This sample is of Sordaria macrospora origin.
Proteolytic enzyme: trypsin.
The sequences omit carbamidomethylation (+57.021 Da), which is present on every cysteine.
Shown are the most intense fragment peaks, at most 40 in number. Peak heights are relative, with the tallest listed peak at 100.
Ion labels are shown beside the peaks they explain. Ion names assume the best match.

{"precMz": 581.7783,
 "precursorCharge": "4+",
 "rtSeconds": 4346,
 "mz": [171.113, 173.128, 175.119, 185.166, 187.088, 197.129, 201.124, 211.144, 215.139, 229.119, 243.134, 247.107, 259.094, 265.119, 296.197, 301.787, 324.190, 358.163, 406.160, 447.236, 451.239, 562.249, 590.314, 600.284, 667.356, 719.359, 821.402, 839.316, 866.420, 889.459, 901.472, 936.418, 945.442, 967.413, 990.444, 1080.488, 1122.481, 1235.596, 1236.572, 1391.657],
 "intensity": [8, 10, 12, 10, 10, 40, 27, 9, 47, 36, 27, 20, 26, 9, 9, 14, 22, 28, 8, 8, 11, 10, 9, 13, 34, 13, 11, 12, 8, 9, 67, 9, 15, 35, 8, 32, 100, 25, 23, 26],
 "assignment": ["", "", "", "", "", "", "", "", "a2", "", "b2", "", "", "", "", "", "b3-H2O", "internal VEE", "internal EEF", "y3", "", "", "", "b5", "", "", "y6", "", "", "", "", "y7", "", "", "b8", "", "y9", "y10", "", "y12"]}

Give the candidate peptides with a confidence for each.
EIVEEFWGVIGEDKMDYKH
Certainty: very strong, 99%

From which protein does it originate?
Inositol-1-monophosphatase (SMACR_00999, A0A8S8ZN28), residues 287 to 305.

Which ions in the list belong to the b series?
b2, b5 and b8.

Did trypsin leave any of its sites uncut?
2 missed: after K14 and K18.